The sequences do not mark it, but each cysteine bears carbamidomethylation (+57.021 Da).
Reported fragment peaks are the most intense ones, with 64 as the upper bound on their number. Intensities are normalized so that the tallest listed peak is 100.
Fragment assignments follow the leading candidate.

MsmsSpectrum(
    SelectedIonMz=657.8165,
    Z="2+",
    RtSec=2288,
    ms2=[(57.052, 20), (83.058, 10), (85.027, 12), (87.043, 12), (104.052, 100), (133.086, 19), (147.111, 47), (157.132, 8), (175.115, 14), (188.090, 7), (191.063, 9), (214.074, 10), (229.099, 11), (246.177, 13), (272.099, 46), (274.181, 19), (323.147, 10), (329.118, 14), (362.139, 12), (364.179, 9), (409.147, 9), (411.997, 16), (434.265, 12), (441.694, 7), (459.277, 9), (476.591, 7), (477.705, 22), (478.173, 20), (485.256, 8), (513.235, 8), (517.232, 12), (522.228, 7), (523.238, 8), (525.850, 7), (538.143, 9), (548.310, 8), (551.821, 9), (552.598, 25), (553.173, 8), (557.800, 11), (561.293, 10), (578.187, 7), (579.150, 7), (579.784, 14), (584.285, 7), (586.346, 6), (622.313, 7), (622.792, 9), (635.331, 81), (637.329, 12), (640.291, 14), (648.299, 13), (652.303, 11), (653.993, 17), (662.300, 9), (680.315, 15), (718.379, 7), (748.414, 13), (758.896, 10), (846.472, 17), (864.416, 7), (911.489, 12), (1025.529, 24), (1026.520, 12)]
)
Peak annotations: 147.111: y(1) +K, 246.177: y(2) +V, 548.310: y(5) +SQS, 635.331: y(6) +S, 748.414: y(7) +I, 911.489: y(8) +Y, 1025.529: y(10) +GG, 622.313: y(12)(2+) +SM, 680.315: b(7), 662.300: b(7)-H2O, 104.052: imm M
Proposed peptide: ASMGGYISSQSVK
Estimated confidence: fairly confident, 90%
Also possible: n/a
Calculated monoisotopic mass: 1313.6286 Da | Matched intensity: 34% | Backbone bonds with an ion: 8 of 12 | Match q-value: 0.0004 | Measured neutral mass: 1313.618 Da | Order not shown by the fragments: S2-M3, S9-S11

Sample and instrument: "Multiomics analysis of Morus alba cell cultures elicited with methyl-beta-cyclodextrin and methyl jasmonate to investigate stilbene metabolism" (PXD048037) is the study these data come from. Sample source (organism): Morus alba. The sample: material: suspension culture cells; extract: total protein, phenol extraction, tryptic digest. Proteolysis: trypsin. Instrument = 6550 iFunnel Q-TOF LC/MS; fragmentation = CID.